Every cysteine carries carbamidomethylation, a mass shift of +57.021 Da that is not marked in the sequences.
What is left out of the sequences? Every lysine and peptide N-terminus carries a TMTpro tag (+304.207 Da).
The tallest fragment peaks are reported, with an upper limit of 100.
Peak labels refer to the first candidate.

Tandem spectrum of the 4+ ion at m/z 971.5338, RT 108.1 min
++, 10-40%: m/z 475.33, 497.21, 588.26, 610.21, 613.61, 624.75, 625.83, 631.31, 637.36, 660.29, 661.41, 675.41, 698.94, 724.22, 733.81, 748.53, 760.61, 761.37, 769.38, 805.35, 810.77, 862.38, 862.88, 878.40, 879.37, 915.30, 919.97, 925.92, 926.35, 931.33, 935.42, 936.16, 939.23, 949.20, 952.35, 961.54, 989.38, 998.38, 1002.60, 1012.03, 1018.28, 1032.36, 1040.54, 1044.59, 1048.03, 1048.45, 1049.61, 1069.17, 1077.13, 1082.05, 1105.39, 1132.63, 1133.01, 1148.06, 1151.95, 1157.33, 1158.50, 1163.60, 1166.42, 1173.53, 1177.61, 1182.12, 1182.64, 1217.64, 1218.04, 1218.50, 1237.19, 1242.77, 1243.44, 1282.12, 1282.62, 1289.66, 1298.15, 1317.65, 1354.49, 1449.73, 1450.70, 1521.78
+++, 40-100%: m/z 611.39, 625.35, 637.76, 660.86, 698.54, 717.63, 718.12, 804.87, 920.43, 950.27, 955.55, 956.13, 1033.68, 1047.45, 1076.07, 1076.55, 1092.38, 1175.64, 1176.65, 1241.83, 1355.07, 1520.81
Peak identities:
m/z 475.33: b3^2
m/z 497.21: y4
m/z 610.21: y5
m/z 625.35: b6^2
m/z 660.86: b7^2
m/z 769.38: b9^2
m/z 919.97: b12^2
m/z 931.33: y17^2
m/z 955.55: b13^2
m/z 1012.03: b14^2 or y29^3
m/z 1047.45: b15^2
m/z 1076.55: b16^2
m/z 1132.63: b17^2
m/z 1175.64: y10
m/z 1176.65: y10 13C
m/z 1182.64: b18^2
m/z 1218.04: b19^2
m/z 1282.62: y24^2
m/z 1289.66: y11
m/z 1298.15: b20^2
m/z 1317.65: y25^2
m/z 1355.07: b21^2
m/z 1449.73: y12
m/z 1450.70: y12 13C
m/z 1520.81: y13
m/z 1521.78: y13 13C
Putative peptide: KLVNSVAGCADDALAGLVACNPNLQLLQGHR
ID confidence: near certain, 99%
Formula: C154[13C]14H282N46[15N]4O50S2
Theoretical neutral mass: 3882.0853 Da
Cleavages seen: 16 of 30
Neutral mass: 3882.106 Da
Residues whose order the peaks leave open: K1-V3, N4-V6, G8-C9, A10-D12, P22-L26, Q28-R31

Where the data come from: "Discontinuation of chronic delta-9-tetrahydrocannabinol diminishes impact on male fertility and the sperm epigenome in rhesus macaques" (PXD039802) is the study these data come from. The sample was prepared from Macaca mulatta. Sample conditions: run type: fraction series; material: seminal fluid; mixed conditions: pre-THC, moderate THC, heavy THC and post-discontinuation samples plus pooled reference. Proteolytic enzyme: trypsin. Instrument = Orbitrap Fusion. Expect fragment mass errors of up to 0.5 m/z.